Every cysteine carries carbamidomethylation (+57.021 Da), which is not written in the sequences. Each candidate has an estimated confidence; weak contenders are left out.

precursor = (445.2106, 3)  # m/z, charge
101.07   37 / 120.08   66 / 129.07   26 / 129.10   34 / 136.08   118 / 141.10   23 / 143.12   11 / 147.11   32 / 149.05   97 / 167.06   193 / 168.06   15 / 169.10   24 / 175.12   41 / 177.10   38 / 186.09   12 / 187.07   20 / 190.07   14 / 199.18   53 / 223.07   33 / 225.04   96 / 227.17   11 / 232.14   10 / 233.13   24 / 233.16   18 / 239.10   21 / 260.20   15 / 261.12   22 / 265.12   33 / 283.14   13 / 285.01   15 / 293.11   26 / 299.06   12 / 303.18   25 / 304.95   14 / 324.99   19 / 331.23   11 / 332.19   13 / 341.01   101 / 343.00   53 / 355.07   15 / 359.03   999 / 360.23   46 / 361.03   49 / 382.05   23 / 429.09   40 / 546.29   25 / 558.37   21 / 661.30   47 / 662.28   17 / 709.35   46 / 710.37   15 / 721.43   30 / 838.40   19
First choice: GAGFYEYADGKR, probability 90%
Modified residues: none
Calculated mass: 1332.6099 Da
Precursor error: +0.1 ppm
Cleavages seen: 6 of 11
Observed mass: 1332.610 Da
Order not fixed by the main ion series: G1-A2, F4-Y5, Y7-D9, G10-K11
Explained peaks: {"175.12": "y1 +R", "360.23": "y3 +GK", "709.35": "y6 +YAD", "838.40": "y7 +E", "129.07": "b2 +GA", "186.09": "b3 +G", "101.07": "a2", "120.08": "immonium F", "136.08": "immonium Y"}

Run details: The sample derives from Mycobacterium tuberculosis. Sample conditions: material: cells; medium: Middlebrook 7H9 with OADC; extract: whole-cell lysate, in-gel trypsin digest. Enzyme used for proteolysis: trypsin. Spectrometer: Q Exactive.